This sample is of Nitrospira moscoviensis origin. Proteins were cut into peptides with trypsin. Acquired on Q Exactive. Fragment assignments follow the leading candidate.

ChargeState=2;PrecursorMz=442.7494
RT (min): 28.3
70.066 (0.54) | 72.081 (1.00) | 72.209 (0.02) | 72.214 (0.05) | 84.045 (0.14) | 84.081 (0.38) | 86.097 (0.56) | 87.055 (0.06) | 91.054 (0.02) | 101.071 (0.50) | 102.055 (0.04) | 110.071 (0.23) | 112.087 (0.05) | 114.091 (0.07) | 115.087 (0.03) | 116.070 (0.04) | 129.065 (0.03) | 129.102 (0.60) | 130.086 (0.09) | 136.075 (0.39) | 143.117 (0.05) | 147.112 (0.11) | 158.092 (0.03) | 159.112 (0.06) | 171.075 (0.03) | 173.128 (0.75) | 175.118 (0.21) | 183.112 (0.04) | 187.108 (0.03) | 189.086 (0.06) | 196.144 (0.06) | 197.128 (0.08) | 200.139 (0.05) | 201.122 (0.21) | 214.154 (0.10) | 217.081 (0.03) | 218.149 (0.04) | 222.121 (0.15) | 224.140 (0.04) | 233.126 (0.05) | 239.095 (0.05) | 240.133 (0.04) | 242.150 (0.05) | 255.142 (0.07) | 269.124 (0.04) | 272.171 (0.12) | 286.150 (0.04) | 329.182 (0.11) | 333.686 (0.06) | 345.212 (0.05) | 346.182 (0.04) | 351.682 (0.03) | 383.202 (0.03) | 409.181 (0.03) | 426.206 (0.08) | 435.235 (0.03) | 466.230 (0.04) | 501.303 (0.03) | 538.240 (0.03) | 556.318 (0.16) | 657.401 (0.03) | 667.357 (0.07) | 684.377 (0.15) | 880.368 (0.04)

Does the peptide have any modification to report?
Nope.

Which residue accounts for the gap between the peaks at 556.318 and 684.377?
The gap is 128.059, which matches glutamine (Q), residue mass 128.059.

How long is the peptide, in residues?
Residues: 8.

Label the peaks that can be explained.
175.12 y1
346.18 y3
222.12 y4^2
556.32 y5
684.38 y6
201.12 b2
329.18 b3
158.09 y1-NH3
426.21 y4-NH3
667.36 y6-NH3
183.11 b2-H2O
173.13 a2
269.12 internal-PGN
70.07 imm. P
84.05 imm. Q-NH3
86.10 imm. L/I
87.06 imm. N
101.07 imm. Q
112.09 imm. R-NH3

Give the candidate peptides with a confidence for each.
SLQLPGNR
Confidence: confident